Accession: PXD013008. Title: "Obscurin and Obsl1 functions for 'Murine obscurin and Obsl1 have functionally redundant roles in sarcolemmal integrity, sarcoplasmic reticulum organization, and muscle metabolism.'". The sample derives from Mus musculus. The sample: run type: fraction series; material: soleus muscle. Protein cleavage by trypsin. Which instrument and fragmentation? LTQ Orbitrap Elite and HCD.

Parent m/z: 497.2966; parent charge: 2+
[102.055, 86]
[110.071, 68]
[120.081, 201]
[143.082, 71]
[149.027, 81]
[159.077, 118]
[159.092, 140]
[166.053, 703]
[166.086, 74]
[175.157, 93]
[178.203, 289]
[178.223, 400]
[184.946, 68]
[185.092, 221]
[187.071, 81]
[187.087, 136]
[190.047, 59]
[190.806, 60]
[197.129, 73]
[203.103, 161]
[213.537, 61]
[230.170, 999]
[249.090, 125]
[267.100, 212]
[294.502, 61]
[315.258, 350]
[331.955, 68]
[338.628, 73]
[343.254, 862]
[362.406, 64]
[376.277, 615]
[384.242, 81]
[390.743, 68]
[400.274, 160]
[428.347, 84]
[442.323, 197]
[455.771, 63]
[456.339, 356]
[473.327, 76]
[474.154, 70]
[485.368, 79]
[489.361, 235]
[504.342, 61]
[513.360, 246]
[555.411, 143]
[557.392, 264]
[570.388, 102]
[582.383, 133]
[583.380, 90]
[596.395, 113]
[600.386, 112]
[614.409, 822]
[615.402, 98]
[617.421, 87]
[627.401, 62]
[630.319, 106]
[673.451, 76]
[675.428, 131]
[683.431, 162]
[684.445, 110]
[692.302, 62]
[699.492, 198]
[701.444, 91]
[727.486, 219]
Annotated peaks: 166.053 = y1, 267.100 = y2, 343.254 = b1, 456.339 = b2, 557.392 = b3, 614.409 = b4, 727.486 = b5, 102.055 = y1-CH4SO, 203.103 = y2-CH4SO, 249.090 = y2-H2O, 596.395 = b4-H2O, 315.258 = a1, 428.347 = a2, 699.492 = a5, 230.170 = whole tag
Putative IDs:
  (tmt)-LITGLTM(ox) (confidence 95%)
  (tmt)-LLTGLTM(ox) (confidence 5%)
The I/L forms fit the peaks equally well.
Modified residues: a TMT 6/10/11-plex tag on the N-terminus and oxidation on M7
Elemental formula: C41[13C]4H81N8[15N]O13S
Precursor mass error: +0.7 ppm
Intensity explained: 48%
Bonds covered: 6 of 6
Measured neutral mass: 992.579 Da
Stretches of unproven order: none